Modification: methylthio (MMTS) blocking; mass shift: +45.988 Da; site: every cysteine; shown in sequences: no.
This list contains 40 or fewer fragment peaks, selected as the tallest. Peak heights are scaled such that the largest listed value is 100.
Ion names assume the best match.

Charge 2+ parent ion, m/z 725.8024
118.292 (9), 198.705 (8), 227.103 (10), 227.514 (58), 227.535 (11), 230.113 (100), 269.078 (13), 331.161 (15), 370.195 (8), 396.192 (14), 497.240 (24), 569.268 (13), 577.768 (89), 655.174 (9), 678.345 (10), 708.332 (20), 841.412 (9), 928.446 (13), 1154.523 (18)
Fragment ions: y(10)++ at 577.768, y(10)+ at 1154.523, y(6)-NH3++ at 331.161, y(8)+ at 928.446, a(2)+ at 269.078, y(6)+ at 678.345, y(7)+ at 841.412
Candidate: CFPESYTTEATR [good, 90%]
Elemental formula: C61H91N15O22S2
Calculated mass: 1449.5905 Da
Protein's organism: Homo sapiens
Measured neutral mass: 1449.590 Da
Stretches of unproven order: C1-F2, P3-E4, T7-R12

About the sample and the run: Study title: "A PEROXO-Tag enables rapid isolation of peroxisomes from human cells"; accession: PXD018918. Source species: Homo sapiens. Conditions of this sample: strain: HEK293T; material: whole-cell lysate; extract: none (whole-cell digest); pool: Control-PEROXO and HA-PEROXO cells combined, high pH fractionated. The digest was prepared with trypsin. Spectra from Q Exactive HF-X.